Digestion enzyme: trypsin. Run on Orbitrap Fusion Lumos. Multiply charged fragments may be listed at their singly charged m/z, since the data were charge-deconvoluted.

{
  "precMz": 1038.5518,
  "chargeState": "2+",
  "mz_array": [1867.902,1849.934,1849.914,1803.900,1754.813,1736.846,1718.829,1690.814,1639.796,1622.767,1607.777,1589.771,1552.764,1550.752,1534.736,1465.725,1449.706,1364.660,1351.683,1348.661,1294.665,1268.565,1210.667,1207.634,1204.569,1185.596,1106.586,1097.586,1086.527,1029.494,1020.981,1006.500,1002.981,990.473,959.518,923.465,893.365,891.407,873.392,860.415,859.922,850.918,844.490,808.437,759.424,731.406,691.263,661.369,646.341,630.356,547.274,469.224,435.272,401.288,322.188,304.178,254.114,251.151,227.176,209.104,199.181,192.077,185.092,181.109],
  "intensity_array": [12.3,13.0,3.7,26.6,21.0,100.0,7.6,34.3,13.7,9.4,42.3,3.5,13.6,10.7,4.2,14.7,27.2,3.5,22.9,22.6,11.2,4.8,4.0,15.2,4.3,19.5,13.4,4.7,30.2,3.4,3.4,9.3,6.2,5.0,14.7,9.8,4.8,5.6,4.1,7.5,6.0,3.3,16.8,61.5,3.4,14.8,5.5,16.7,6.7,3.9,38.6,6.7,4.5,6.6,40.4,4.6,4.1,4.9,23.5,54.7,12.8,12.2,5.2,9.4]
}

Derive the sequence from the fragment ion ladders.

The precursor sits at m/z 1038.5518 with charge 2+, so the neutral mass is 2075.089 Da.

The y ladder begins at 19.018 (water plus a proton) and is read from the C-terminus:
y? 401.288: +382.270 = a gap of unknown composition
y? 630.356: +229.068 = possibly D + N (order not shown)
y? 731.406: +101.050 = T
y? 844.490: +113.084 = L/I
y? 959.518: +115.028 = D
y? 1106.586: +147.068 = F
y? 1207.634: +101.048 = T
y? 1294.665: +87.031 = S
y? 1351.683: +57.018 = G
y? 1465.725: +114.042 = N
y? 1552.764: +87.039 = S
y? 1639.796: +87.032 = S
y? 1736.846: +97.050 = P
y? 1849.934: +113.088 = L/I
MH+ exceeds the last y ion by 226.16, corresponding to a gap consistent with L/I + L/I

What the steps support is [226.16]LPSSNGSTFDLT[229.068][382.270]; they leave the rest open. Leu and Ile weigh the same, so both are written L.

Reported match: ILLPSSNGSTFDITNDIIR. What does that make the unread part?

226.16: IL, 226.168 by calculation
229.068: ND, 229.070 by calculation
382.270: IIR, 382.269 by calculation
The peptide's calculated mass is 2075.090 Da.

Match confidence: secure
Marked peaks:
199.181 → a2
227.176 → b2
401.288 → y3
630.356 → y5
731.406 → y6
844.490 → y7
859.922 → y16-H2O++
860.415 → y16-NH3++
959.518 → y8
1106.586 → y9
1207.634 → y10
1294.665 → y11
1351.683 → y12
1465.725 → y13
1552.764 → y14
1622.767 → y15-NH3
1639.796 → y15
1718.829 → y16-H2O
1736.846 → y16
1849.934 → y17